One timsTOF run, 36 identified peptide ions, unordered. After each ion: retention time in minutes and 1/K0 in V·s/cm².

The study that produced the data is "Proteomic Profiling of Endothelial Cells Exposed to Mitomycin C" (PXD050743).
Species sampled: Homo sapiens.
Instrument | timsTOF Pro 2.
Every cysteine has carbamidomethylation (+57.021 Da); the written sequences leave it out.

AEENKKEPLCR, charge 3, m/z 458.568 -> 1/K0 0.773, RT 6.1 min
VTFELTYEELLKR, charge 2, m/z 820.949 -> 1/K0 1.107, RT 49.0 min
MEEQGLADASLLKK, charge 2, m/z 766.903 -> 1/K0 1.078, RT 24.8 min
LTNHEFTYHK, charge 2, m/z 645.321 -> 1/K0 0.951, RT 9.0 min
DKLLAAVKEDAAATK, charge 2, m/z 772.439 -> 1/K0 1.038, RT 19.1 min
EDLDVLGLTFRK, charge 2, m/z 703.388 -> 1/K0 1.015, RT 46.2 min
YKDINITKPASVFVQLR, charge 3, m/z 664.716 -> 1/K0 0.879, RT 39.2 min
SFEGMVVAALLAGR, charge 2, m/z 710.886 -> 1/K0 1.069, RT 61.6 min
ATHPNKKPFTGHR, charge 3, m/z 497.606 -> 1/K0 0.782, RT 5.1 min
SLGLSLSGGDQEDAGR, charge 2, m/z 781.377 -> 1/K0 1.020, RT 26.6 min
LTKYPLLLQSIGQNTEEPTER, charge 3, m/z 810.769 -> 1/K0 0.959, RT 42.8 min
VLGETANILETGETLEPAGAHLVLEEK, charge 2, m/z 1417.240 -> 1/K0 1.475, RT 53.4 min
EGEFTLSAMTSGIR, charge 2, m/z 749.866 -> 1/K0 1.023, RT 44.2 min
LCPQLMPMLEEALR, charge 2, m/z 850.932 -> 1/K0 1.054, RT 59.9 min
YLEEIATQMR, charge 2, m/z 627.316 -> 1/K0 0.919, RT 28.0 min
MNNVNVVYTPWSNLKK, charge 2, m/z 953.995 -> 1/K0 1.128, RT 37.5 min
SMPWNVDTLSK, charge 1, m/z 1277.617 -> 1/K0 1.549, RT 35.9 min
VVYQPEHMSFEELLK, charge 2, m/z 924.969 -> 1/K0 1.133, RT 46.2 min
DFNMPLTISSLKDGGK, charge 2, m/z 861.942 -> 1/K0 1.105, RT 45.4 min
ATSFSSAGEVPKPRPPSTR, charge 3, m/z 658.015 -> 1/K0 0.901, RT 16.4 min
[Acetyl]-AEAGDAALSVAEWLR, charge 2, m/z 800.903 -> 1/K0 1.110, RT 61.6 min
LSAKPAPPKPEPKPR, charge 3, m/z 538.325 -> 1/K0 0.928, RT 7.7 min
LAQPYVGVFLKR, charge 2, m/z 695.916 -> 1/K0 1.014, RT 37.0 min
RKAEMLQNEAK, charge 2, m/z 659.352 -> 1/K0 0.956, RT 6.5 min
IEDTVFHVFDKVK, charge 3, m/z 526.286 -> 1/K0 0.791, RT 37.7 min
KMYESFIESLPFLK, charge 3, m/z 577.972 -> 1/K0 0.833, RT 58.2 min
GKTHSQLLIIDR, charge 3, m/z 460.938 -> 1/K0 0.756, RT 18.5 min
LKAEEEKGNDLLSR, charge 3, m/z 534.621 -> 1/K0 0.805, RT 12.1 min
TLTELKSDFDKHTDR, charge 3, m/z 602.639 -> 1/K0 0.846, RT 16.7 min
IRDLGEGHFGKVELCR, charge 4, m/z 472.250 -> 1/K0 0.810, RT 20.6 min
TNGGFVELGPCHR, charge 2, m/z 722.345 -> 1/K0 0.991, RT 20.0 min
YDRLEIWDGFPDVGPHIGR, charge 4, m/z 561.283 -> 1/K0 0.824, RT 51.5 min
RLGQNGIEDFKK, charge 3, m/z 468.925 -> 1/K0 0.761, RT 12.3 min
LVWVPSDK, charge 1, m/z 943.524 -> 1/K0 1.105, RT 21.7 min
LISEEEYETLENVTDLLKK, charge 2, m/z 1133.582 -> 1/K0 1.316, RT 56.9 min
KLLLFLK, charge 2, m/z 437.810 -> 1/K0 0.815, RT 38.0 min